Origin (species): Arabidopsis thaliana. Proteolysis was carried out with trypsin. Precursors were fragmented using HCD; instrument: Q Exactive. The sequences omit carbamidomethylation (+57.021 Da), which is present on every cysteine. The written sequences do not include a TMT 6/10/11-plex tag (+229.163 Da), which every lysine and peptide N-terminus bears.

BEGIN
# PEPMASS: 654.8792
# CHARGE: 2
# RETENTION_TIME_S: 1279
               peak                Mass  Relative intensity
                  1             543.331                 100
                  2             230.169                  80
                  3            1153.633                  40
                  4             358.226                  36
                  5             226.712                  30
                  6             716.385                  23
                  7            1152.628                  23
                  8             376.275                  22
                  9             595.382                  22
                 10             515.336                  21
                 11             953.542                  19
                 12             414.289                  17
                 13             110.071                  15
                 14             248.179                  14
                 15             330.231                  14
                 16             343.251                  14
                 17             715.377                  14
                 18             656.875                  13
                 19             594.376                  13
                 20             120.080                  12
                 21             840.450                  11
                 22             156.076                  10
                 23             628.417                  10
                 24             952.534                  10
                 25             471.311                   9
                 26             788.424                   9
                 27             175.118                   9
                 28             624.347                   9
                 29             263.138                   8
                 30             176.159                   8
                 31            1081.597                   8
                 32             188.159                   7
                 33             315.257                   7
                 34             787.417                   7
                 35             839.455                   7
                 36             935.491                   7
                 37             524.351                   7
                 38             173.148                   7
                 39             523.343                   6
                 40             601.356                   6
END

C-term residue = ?
It is lysine (K).

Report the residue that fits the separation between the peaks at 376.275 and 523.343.
Difference 147.068, in line with phenylalanine (F) (residue mass 147.068).

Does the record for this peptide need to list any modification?
Modifications to report: none.

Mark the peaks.
imm(F) 120.080
whole tag 230.169
a1 330.231
b1 358.226
y1 376.275
b2 471.311
y2 523.343
y3 594.376
b4 715.377

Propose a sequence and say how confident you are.
QIEDAFK
Reliability: 0.99

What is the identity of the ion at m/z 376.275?
m/z 376.275 is labelled y1, which refers to the last residue (K), charge 1+.